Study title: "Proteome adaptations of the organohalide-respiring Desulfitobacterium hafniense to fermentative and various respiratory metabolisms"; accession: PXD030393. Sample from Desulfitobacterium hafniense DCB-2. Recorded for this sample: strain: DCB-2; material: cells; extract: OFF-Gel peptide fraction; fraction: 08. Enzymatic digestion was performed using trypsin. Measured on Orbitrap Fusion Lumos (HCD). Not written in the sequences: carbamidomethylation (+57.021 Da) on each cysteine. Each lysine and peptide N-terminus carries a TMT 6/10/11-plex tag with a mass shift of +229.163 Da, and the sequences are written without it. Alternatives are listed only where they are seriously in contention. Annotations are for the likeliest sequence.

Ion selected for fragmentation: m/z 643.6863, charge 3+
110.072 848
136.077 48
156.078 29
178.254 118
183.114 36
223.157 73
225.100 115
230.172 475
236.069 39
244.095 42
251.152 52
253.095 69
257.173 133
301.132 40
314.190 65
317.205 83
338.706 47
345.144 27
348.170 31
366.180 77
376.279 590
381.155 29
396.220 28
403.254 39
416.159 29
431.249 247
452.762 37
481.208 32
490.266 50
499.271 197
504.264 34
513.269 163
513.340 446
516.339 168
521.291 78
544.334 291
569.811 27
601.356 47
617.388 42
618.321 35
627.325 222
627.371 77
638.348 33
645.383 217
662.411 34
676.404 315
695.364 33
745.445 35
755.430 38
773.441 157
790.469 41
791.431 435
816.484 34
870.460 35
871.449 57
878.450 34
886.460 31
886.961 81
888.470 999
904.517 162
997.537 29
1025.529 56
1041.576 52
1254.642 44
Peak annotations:
| m/z | ion |
|---|---|
| 376.279 | y1 |
| 513.340 | y2 |
| 257.173 | y2++ |
| 676.404 | y3 |
| 338.706 | y3++ |
| 791.431 | y4 |
| 396.220 | y4++ |
| 904.517 | y5 |
| 452.762 | y5++ |
| 1041.576 | y6 |
| 521.291 | y6++ |
| 317.205 | b1 |
| 431.249 | b2 |
| 544.334 | b3 |
| 645.383 | b4 |
| 773.441 | b5 |
| 888.470 | b6 |
| 1025.529 | b7 |
| 513.269 | b7++ |
| 569.811 | b8++ |
| 627.325 | b9++ |
| 627.371 | b4-H2O |
| 755.430 | b5-H2O |
| 870.460 | b6-H2O |
| 871.449 | b6-NH3 |
| 504.264 | b7-H2O++ |
| 618.321 | b9-H2O++ |
| 403.254 | a2 |
| 516.339 | a3 |
| 617.388 | a4 |
| 745.445 | a5 |
| 997.537 | a7 |
| 223.157 | int. HL-CO |
| 225.100 | int. DH-CO |
| 244.095 | int. QD |
| 251.152 | int. HL |
| 253.095 | int. DH |
| 301.132 | int. YH |
| 345.144 | int. TQD |
| 366.180 | int. DHL |
| 381.155 | int. QDH |
| 416.159 | int. DYH |
| 481.208 | int. DHLD |
| 110.072 | imm H |
| 136.077 | imm Y |
| 230.172 | whole tag |
Interpretation: SNLTQDHLDYHK
ID confidence: confident, 99%
Modified residues: only the fixed ones
Chemical formula: C79[13C]8H135N21[15N]2O26
Mass error: +11.0 ppm
From protein: UDP-N-acetylmuramoyl-L-alanyl-D-glutamate--2,6-diaminopimelate ligase (murE, B8FT61)
Organism: Desulfitobacterium hafniense
Neutral mass: 1928.037 Da
Stretches of unproven order: none